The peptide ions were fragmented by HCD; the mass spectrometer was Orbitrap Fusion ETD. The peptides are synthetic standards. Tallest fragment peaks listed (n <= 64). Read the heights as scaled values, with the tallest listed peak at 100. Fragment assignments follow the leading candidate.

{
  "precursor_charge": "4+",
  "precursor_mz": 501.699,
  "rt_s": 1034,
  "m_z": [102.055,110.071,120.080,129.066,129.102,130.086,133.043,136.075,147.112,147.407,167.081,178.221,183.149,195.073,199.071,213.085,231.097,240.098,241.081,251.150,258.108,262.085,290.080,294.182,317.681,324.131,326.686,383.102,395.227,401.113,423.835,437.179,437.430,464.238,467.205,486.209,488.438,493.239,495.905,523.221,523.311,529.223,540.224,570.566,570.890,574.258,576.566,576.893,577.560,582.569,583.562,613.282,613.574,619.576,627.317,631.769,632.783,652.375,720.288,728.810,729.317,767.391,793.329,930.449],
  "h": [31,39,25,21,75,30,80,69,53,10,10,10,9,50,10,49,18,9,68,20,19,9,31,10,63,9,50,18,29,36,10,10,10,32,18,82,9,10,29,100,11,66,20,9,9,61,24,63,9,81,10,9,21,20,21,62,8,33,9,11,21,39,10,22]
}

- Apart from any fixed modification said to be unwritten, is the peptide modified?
  Yes. What should be reported: carbamidomethylation on C3, deamidation on N7 and carbamidomethylation on C9.

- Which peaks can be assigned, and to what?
  y1 +K = 147.112 | y2 +F = 294.182 | y3 +T = 395.227 | y5^2+ +EK = 326.686 | y6 +D = 767.391 | y7 +Y = 930.449 | y9^2+ +GC[+57.0215] = 574.258 | y10^2+ +N[+0.9840] = 631.769 | y11^3+ +H = 467.205 | y12^2+ +G = 728.810 | y12^3+ = 486.209 | y13^2+ +E = 793.329 | y13^3+ = 529.223 | y14^3+ +C[+57.0215] = 582.569 | y14^4+ = 437.179 | y1-18 = 129.102 | y1-17 = 130.086 | y5-18^2+ = 317.681 | b2-18 = 241.081 | b3-18 = 401.113 | a1 = 102.055 | a2 = 231.097 | int. EC[+57.0215]-28 = 262.085 | int. EC[+57.0215] = 290.080 | int. EGH = 324.131 | imm H = 110.071 | imm F = 120.080 | imm C(cam) = 133.043 | imm Y = 136.075 | y14^4+ 13C = 437.430

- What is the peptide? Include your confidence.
  * EEC[+57.0215]EGHN[+0.9840]GC[+57.0215]YDEKTFK [secure]